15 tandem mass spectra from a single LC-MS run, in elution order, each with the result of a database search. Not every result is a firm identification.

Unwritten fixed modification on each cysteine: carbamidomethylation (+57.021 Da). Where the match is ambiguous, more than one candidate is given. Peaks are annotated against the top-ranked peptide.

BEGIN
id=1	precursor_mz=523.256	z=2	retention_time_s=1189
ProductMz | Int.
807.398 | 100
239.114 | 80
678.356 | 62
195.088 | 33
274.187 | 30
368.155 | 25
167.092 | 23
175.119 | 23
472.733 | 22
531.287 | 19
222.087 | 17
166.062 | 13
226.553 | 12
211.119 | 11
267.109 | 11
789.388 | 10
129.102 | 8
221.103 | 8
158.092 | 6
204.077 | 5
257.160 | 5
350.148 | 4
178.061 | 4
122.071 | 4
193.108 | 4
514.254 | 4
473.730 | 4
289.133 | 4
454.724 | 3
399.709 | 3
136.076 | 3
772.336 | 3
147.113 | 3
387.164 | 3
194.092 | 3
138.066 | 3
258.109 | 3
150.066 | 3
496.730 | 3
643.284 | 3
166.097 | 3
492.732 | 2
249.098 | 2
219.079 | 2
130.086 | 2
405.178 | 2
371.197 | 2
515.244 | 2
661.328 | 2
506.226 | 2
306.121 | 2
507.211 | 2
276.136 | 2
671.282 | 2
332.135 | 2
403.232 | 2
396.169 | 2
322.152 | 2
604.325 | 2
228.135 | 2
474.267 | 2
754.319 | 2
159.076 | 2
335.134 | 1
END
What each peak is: 175.12 = y1+ +R; 274.19 = y2+ +V; 403.23 = y3+ +E; 474.27 = y4+ +A; 531.29 = y5+ +G; 678.36 = y6+ +F; 807.40 = y7+ +E; 472.73 = y8++ +H; 239.11 = b2+ +TH; 368.16 = b3+ +E; 643.28 = b6+ +FGA; 158.09 = y1-NH3+; 257.16 = y2-NH3+; 661.33 = y6-NH3+; 789.39 = y7-H2O+; 221.10 = b2-H2O+; 350.15 = b3-H2O+; 754.32 = b7-H2O+; 211.12 = a2+; 514.25 = precursor-H2O++; 249.10 = internal HE-H2O; 258.11 = internal GAE; 267.11 = internal HE; 276.14 = internal FGA; 405.18 = internal EFGA
Match: THEFGAEVR
Estimated probability: 99%
Modified residues: none
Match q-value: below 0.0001

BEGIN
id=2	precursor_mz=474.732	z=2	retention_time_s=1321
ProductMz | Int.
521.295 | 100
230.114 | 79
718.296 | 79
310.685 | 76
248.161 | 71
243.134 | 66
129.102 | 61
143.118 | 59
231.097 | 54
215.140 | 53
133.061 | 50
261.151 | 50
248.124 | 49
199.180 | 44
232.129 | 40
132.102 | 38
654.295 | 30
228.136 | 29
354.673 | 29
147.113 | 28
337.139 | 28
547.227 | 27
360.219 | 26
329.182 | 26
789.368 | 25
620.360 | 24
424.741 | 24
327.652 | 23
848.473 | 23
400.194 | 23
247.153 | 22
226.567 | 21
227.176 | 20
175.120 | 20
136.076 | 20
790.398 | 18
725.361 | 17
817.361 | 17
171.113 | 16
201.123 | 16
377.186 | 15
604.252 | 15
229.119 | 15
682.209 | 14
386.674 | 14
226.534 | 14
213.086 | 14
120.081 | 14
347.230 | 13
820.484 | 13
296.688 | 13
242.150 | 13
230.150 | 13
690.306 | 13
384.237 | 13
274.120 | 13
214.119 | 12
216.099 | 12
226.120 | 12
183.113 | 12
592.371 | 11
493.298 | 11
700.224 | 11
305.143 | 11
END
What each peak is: 132.10 = y1+ +L; 400.19 = b3+ +RNE; 547.23 = b4+ +M[Oxidation]; 274.12 = b4++; 604.25 = b5+ +G; 718.30 = b6+ +N; 817.36 = b7+ +V; 654.30 = b6-CH4SO+; 789.37 = a7+
Match: RNEM[Oxidation]GNVL
Estimated probability: 70%

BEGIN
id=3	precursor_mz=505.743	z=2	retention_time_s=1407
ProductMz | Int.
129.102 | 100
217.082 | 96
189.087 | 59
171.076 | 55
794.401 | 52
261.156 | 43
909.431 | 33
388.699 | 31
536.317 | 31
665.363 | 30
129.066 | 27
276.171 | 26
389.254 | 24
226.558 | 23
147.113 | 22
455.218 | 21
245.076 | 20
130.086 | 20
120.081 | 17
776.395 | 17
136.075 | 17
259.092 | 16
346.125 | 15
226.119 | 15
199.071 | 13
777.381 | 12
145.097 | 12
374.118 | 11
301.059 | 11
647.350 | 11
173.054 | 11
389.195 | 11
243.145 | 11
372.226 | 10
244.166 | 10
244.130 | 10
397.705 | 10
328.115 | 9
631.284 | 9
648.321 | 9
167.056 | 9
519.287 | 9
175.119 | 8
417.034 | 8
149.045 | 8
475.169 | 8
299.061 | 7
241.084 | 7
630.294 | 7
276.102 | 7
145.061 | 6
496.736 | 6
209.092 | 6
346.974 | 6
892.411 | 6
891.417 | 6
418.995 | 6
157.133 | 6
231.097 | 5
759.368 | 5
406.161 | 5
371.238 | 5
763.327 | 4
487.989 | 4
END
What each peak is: 147.11 = y1+ +K; 261.16 = y2+ +N; 389.25 = y3+ +K; 536.32 = y4+ +F; 665.36 = y5+ +E; 794.40 = y6+ +E; 397.71 = y6++; 909.43 = y7+ +D; 455.22 = y7++; 217.08 = b2+ +TD; 346.13 = b3+ +E; 475.17 = b4+ +E; 129.10 = y1-H2O+; 130.09 = y1-NH3+; 243.15 = y2-H2O+; 244.13 = y2-NH3+; 371.24 = y3-H2O+; 372.23 = y3-NH3+; 519.29 = y4-NH3+; 647.35 = y5-H2O+; 776.40 = y6-H2O+; 777.38 = y6-NH3+; 388.70 = y6-H2O++; 389.20 = y6-NH3++; 891.42 = y7-H2O+; 892.41 = y7-NH3+; 199.07 = b2-H2O+; 328.12 = b3-H2O+; 189.09 = a2+; 496.74 = precursor-H2O++; 231.10 = internal EE-CO; 241.08 = internal EE-H2O; 245.08 = internal DE; 259.09 = internal EE; 276.17 = internal FK; 374.12 = internal DEE; 406.16 = internal EEF; 120.08 = imm(F)
Match: TDEEFKNK
Estimated probability: 99%
Modified residues: none
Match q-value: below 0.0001

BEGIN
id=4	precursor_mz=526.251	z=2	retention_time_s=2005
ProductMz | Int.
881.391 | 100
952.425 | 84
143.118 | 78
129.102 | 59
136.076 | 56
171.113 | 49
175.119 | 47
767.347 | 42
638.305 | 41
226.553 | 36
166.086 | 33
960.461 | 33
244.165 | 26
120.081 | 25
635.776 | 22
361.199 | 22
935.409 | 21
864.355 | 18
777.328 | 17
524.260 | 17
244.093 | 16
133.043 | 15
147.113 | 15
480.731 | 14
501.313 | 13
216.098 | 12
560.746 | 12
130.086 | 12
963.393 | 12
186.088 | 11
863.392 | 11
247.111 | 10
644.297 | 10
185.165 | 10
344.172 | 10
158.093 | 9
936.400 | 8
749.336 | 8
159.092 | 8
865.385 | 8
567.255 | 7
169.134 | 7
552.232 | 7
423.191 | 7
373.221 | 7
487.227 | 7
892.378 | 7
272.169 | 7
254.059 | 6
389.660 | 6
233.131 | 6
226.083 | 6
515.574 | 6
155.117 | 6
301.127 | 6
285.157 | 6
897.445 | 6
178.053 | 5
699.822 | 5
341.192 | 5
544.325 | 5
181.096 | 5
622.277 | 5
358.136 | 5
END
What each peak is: 175.12 = y1+ +R; 361.20 = y2+ +W; 524.26 = y3+ +Y; 638.31 = y4+ +N; 767.35 = y5+ +E; 881.39 = y6+ +N; 952.43 = y7+ +A; 171.11 = b2+ +VA; 285.16 = b3+ +N; 158.09 = y1-NH3+; 344.17 = y2-NH3+; 749.34 = y5-H2O+; 864.36 = y6-NH3+; 935.41 = y7-NH3+; 143.12 = a2+; 186.09 = internal AN; 216.10 = internal NE-CO; 226.08 = internal NE-H2O; 244.09 = internal NE; 358.14 = internal NEN; 136.08 = imm(Y); 159.09 = imm(W)
Match: VANENYWR
Estimated probability: 99%
Modified residues: none
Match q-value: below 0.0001

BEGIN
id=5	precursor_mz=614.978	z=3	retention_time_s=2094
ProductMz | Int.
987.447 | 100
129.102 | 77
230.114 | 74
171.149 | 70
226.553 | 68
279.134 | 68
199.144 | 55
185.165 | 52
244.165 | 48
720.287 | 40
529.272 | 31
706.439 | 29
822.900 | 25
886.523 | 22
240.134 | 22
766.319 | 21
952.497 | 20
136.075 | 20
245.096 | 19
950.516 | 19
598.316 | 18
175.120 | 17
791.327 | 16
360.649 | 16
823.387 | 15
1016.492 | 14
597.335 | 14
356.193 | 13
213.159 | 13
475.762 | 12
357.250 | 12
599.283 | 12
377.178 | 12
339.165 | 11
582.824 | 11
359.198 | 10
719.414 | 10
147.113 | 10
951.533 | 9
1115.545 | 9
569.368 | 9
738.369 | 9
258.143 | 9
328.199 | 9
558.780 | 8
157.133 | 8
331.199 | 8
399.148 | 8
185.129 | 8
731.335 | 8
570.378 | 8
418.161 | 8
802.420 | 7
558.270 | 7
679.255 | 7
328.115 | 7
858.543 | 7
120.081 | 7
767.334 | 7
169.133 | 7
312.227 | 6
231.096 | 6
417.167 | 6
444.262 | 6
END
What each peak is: 175.12 = y1+ +R; 720.29 = y6+; 360.65 = y6++; 791.33 = y7+ +A; 987.45 = y9+ +PV; 1115.55 = y10+ +K; 558.27 = y10++; 822.90 = y15++; 199.14 = b2+ +VV; 312.23 = b3+ +I; 171.15 = a2+
Match: VVIADTEKPVAPCGACR
Estimated probability: 90%
Modified residues: only the fixed ones
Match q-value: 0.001

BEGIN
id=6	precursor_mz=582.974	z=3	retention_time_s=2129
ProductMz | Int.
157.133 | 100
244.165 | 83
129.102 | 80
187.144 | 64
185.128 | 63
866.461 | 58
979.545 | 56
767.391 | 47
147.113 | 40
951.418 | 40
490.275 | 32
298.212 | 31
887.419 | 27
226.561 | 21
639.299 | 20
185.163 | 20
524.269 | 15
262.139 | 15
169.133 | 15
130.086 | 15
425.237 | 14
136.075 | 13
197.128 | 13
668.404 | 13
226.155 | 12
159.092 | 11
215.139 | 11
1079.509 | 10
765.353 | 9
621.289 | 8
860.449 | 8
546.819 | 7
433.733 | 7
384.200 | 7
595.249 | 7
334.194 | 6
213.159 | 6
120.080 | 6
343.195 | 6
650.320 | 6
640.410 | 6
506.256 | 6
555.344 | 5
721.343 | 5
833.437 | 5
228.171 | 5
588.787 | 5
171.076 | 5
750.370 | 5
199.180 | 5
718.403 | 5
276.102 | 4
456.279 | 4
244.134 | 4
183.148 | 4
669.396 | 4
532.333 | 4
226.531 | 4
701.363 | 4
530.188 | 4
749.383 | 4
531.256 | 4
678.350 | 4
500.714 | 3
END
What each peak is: nothing assigned
Match: no confident match

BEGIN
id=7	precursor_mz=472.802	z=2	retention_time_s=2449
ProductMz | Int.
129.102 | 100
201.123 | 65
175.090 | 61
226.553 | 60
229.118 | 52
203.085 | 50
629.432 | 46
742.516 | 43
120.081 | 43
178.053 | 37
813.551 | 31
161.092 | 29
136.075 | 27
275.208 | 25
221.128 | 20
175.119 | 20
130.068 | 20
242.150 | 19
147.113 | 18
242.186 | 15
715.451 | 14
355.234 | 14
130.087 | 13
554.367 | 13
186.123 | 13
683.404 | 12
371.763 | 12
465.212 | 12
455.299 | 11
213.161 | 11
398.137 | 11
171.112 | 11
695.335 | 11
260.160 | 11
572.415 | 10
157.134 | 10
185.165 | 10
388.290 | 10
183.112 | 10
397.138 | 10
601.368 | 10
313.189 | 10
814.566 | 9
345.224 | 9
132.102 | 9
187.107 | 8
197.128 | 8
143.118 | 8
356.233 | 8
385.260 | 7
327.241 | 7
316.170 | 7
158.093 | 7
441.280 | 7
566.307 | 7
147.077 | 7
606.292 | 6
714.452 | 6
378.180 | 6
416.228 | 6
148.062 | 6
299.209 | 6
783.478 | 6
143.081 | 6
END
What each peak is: 147.11 = y1+ +K; 275.21 = y2+ +K; 388.29 = y3+ +I; 572.42 = y5+ +AI; 629.43 = y6+ +G; 742.52 = y7+ +L; 371.76 = y7++; 813.55 = y8+ +A; 203.09 = b2+ +MA; 316.17 = b3+ +L; 129.10 = y1-H2O+; 130.09 = y1-NH3+; 175.09 = a2+; 242.15 = internal ALG; 313.19 = internal ALGA; 355.23 = internal LGAI
Match: MALGAIIKK
Estimated probability: 99%
Modified residues: none
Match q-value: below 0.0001

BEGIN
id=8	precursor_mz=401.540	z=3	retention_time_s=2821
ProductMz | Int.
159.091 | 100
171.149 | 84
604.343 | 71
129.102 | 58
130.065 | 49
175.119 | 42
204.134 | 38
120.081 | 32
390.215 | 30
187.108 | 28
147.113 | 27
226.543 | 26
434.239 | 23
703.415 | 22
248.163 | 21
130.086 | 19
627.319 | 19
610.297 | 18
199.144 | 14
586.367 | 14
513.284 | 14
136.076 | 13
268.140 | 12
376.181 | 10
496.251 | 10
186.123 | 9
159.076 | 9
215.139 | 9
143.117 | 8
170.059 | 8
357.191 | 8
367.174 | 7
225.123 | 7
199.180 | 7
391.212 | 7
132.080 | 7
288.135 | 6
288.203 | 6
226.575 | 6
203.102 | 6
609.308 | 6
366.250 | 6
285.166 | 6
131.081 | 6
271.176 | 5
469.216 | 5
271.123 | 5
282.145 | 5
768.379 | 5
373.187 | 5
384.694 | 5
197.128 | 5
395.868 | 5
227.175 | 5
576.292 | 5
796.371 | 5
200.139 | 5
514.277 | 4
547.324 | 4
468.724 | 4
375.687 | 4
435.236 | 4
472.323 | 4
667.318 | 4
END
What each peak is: 147.11 = y1+ +K; 204.13 = y2+ +G; 390.22 = y3+ +W; 576.29 = y4+ +W; 285.17 = b2+ +QR; 513.28 = b4+ +ID; 627.32 = b5+ +N; 129.10 = y1-H2O+; 130.09 = y1-NH3+; 186.12 = y2-H2O+; 187.11 = y2-NH3+; 373.19 = y3-NH3+; 268.14 = b2-NH3+; 496.25 = b4-NH3+; 609.31 = b5-H2O+; 610.30 = b5-NH3+; 796.37 = b6-NH3+; 395.87 = precursor-NH3+++; 159.09 = imm(W)
Match: QRIDNWWGK
Estimated probability: 99%
Modified residues: none
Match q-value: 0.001

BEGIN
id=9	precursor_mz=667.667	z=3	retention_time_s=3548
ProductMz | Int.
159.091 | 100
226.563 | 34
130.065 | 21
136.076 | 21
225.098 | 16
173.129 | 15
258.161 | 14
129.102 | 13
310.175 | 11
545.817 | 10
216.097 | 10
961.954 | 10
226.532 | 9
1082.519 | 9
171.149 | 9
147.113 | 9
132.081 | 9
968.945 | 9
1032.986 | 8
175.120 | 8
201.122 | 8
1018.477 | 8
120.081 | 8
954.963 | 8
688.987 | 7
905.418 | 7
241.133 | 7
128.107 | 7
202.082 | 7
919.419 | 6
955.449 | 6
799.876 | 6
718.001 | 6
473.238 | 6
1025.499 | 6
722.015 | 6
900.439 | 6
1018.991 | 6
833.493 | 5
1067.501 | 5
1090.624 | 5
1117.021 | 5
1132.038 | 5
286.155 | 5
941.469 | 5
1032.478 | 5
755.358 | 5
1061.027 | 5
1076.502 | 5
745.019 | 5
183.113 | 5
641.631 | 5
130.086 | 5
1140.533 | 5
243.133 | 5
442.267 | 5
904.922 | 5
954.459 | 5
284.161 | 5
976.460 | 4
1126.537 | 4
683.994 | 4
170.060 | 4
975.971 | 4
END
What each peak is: 147.11 = y1+ +K; 310.18 = y2+ +Y; 473.24 = y3+ +Y; 799.88 = y13++; 201.12 = b2+ +VT; 129.10 = y1-H2O+; 130.09 = y1-NH3+; 183.11 = b2-H2O+; 284.16 = b3-H2O+; 755.36 = b14-NH3++; 173.13 = a2+; 136.08 = imm(Y)
Match: VTTVGPHSQDDYLLYYK with an M+2 precursor
Estimated probability: 90%
Modified residues: none
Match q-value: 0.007

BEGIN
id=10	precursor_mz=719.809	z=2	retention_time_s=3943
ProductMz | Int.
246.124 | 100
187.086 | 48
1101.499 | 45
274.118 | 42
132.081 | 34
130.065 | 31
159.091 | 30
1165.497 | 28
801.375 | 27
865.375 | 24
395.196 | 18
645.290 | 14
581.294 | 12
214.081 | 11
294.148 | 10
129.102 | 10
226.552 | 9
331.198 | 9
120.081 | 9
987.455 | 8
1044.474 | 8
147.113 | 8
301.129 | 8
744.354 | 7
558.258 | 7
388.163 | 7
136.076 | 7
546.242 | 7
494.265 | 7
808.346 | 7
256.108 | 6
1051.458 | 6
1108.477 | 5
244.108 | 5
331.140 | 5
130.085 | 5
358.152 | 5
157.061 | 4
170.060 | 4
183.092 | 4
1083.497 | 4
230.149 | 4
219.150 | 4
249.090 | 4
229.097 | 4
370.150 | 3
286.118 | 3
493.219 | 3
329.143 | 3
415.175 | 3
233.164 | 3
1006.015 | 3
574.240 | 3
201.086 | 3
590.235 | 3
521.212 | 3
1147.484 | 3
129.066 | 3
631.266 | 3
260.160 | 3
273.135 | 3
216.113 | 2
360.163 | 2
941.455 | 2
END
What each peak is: 147.11 = y1+ +K; 294.15 = y2+ +M[Oxidation]; 395.20 = y3+ +T; 558.26 = y4+ +Y; 645.29 = y5+ +S; 865.38 = y7+ +GY; 1051.46 = y8+ +W; 1108.48 = y9+ +G; 1165.50 = y10+ +G; 274.12 = b2+ +SW; 331.14 = b3+ +G; 388.16 = b4+ +G; 574.24 = b5+ +W; 631.27 = b6+ +G; 129.10 = y1-H2O+; 130.09 = y1-NH3+; 230.15 = y2-CH4SO+; 331.20 = y3-CH4SO+; 581.29 = y5-CH4SO+; 744.35 = y6-CH4SO+; 801.38 = y7-CH4SO+; 987.46 = y8-CH4SO+; 1044.47 = y9-CH4SO+; 1101.50 = y10-CH4SO+; 1147.48 = y10-H2O+; 256.11 = b2-H2O+; 370.15 = b4-H2O+; 246.12 = a2+; 360.16 = a4+; 546.24 = a5+; 216.11 = internal WG-CO; 244.11 = internal WG; 249.09 = internal TM[Oxidation]; 301.13 = internal WGG; 358.15 = internal GGWG; 136.08 = imm(Y); 159.09 = imm(W)
Match: SWGGWGYSYTM[Oxidation]K
Estimated probability: 99%
Modified residues: oxidation on M11
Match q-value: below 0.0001

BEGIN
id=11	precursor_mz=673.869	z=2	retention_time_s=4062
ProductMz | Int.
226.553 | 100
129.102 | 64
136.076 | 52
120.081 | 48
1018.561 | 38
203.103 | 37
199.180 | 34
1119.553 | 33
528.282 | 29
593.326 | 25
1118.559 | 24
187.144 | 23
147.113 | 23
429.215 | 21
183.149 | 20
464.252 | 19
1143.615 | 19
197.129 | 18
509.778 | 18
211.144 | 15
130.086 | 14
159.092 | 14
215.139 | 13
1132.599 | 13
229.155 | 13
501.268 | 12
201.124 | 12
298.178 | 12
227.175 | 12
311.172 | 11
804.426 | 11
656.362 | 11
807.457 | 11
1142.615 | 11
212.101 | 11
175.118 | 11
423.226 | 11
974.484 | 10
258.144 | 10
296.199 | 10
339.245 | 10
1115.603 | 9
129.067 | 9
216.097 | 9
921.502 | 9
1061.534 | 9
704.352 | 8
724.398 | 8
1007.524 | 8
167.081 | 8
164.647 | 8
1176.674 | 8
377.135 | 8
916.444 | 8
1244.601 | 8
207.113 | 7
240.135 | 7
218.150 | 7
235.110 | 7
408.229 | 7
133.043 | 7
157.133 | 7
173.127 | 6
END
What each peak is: 147.11 = y1+ +K; 423.23 = y3+ +FE; 593.33 = y5+ +GL; 807.46 = y7+ +TL; 921.50 = y8+ +N; 1018.56 = y9+ +P; 509.78 = y9++; 1132.60 = y10+ +N; 215.14 = b2+ +LT; 129.10 = y1-H2O+; 130.09 = y1-NH3+; 258.14 = y2-H2O+; 501.27 = y9-NH3++; 197.13 = b2-H2O+; 311.17 = b3-H2O+; 408.23 = b4-H2O+; 187.14 = a2+; 120.08 = imm(F)
Match: LTNPNTLGLFEK
Estimated probability: 99%
Modified residues: none
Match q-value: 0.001

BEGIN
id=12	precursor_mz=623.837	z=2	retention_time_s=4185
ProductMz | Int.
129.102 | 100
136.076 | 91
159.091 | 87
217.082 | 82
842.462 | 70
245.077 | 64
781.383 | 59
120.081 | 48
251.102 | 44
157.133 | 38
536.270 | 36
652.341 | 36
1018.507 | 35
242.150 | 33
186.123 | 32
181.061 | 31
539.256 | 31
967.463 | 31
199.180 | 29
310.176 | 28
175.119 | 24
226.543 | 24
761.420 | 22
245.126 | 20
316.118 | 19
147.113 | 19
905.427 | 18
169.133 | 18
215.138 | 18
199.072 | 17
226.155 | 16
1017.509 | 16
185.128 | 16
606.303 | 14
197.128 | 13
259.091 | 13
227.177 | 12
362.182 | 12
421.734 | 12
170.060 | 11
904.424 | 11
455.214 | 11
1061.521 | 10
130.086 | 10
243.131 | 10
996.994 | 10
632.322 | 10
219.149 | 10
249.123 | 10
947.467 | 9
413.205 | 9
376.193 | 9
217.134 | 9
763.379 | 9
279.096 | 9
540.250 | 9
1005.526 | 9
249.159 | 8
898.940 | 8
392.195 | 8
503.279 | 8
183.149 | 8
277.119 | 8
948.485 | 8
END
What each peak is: 147.11 = y1+ +K; 503.28 = y4+ +DLQ; 632.32 = y5+ +E; 842.46 = y7+ +PL; 421.73 = y7++; 1005.53 = y8+ +Y; 242.15 = b3+ +AGL; 129.10 = y1-H2O+; 130.09 = y1-NH3+; 136.08 = imm(Y)
Match: AGLYPLEDLQK
Estimated probability: 75%

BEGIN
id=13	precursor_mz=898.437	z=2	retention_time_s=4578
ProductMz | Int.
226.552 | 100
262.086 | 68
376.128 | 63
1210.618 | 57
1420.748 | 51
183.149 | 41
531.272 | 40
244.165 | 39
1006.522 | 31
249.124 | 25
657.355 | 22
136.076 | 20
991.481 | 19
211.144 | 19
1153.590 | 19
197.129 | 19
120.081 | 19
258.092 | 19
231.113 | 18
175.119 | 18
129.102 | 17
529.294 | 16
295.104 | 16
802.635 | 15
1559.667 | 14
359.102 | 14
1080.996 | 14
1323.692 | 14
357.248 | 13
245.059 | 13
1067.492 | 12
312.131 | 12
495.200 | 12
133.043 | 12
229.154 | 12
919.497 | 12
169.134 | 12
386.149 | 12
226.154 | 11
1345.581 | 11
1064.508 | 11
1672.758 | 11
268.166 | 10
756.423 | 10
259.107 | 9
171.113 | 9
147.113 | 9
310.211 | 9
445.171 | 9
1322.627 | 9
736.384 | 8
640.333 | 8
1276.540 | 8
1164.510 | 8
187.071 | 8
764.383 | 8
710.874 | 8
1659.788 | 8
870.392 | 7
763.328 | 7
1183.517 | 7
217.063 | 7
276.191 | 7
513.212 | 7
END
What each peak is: 147.11 = y1+ +K; 244.17 = y2+ +P; 357.25 = y3+ +L; 529.29 = y5+ +GD; 657.36 = y6+ +Q; 756.42 = y7+ +V; 919.50 = y8+ +Y; 1006.52 = y9+ +S; 1153.59 = y10+ +F; 1210.62 = y11+ +G; 1323.69 = y12+ +L; 1420.75 = y13+ +P; 710.87 = y13++; 262.09 = b2+ +M[Oxidation]N; 376.13 = b3+ +N; 129.10 = y1-H2O+; 226.15 = y2-H2O+; 640.33 = y6-NH3+; 245.06 = b2-NH3+; 312.13 = b3-CH4SO+; 359.10 = b3-NH3+; 171.11 = internal LG; 183.15 = internal PL-CO; 211.14 = internal PL; 268.17 = internal PLG; 120.08 = imm(F); 136.08 = imm(Y)
Match: M[Oxidation]NNPLGFSYVQGDLPK
Estimated probability: 99%
Modified residues: oxidation on M1
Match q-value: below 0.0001

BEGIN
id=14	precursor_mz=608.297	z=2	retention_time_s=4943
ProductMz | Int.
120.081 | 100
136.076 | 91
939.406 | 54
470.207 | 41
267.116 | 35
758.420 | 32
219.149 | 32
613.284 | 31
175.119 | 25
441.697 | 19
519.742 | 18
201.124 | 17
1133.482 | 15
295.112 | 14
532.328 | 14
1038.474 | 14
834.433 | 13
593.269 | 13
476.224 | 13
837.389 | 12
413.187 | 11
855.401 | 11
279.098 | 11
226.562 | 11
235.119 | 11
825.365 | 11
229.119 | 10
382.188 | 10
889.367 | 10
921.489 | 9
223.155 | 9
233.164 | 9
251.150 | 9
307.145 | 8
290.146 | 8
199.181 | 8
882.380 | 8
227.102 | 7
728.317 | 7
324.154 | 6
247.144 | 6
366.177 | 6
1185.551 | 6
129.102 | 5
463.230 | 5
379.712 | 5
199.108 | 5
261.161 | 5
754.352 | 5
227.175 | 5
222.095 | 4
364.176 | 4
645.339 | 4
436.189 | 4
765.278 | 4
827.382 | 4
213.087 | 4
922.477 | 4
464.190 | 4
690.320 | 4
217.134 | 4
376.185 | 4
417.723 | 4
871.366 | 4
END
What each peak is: 532.33 = y4+; 758.42 = y6+ +PE; 379.71 = y6++; 921.49 = y7+ +Y; 295.11 = b2+ +MY; 267.12 = a2+; 324.15 = internal PEP; 120.08 = imm(F); 136.08 = imm(Y)
Match: MYYPEPFRL
Estimated probability: 30%

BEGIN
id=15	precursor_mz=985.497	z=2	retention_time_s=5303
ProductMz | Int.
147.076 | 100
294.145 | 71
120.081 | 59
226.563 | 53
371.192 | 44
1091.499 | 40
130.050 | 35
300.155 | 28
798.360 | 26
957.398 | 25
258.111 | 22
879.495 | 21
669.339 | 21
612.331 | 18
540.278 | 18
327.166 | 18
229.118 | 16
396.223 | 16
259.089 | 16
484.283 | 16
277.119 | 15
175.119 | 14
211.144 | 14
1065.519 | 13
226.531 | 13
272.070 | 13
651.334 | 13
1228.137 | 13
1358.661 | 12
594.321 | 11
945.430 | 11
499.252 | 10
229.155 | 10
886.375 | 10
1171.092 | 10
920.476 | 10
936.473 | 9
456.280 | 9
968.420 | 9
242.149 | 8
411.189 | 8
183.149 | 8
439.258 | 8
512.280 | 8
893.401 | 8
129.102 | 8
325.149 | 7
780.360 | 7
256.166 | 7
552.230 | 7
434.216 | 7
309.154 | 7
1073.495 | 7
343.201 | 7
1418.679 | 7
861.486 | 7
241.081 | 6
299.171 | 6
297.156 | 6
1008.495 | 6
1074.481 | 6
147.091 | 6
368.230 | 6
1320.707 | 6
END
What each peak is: 147.08 = y1+ +Q; 294.15 = y2+ +F; 552.23 = y4+ +EE; 893.40 = y8+; 1091.50 = y10+ +PT; 1358.66 = y13+ +GPL; 229.12 = b2+ +LD; 300.16 = b3+ +A; 371.19 = b4+ +A; 612.33 = b6+ +LQ; 879.50 = b9+ +GPL; 130.05 = y1-NH3+; 277.12 = y2-NH3+; 1073.50 = y10-H2O+; 1074.48 = y10-NH3+; 594.32 = b6-H2O+; 861.49 = b9-H2O+; 343.20 = a4+; 183.15 = internal PL-CO; 211.14 = internal PL; 242.15 = internal LQ; 256.17 = internal AAL; 299.17 = internal LQG; 309.15 = internal PTQ-H2O; 327.17 = internal PTQ; 396.22 = internal LQGP; 540.28 = internal PTQGGV; 120.08 = imm(F)
Match: LDAALQGPLPTQGGVEEFQ
Estimated probability: 99%
Modified residues: none
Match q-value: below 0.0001

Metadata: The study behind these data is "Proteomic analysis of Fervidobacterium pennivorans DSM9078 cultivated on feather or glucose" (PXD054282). The sample was obtained from Fervidobacterium pennivorans DSM 9078. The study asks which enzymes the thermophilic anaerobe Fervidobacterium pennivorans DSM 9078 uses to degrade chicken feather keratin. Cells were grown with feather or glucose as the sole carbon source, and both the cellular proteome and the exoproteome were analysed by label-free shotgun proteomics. Conditions of this sample: strain: DSM 9078; genome: CP003260. Proteins were digested with trypsin. Instrument: Orbitrap Exploris 480.